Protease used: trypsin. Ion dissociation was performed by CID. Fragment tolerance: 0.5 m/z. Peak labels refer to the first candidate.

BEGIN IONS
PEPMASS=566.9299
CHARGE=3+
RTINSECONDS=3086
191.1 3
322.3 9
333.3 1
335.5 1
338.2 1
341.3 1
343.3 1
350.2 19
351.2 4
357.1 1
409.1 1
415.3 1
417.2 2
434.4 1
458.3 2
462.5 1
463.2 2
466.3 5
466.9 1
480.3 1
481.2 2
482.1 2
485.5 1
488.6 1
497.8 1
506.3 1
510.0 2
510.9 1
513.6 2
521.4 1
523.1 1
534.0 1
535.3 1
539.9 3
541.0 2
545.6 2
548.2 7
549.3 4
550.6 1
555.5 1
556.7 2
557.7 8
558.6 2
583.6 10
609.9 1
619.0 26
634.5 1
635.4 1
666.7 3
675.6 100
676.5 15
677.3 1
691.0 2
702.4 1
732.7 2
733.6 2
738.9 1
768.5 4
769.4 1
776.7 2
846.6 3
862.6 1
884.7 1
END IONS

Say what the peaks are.
322.3  a2
350.2  b2
351.2  b2 isotope
463.2  b3
539.9  y10++
583.6  y11++
619.0  y12++
675.6  y13++

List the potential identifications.
1. YWLASYDDSGVTGHK [99%]

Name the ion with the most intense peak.
Peak at m/z 675.6, assigned y13++: the last 13 residues (LASYDDSGVTGHK), charge 2+.

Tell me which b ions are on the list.
b2 and b3.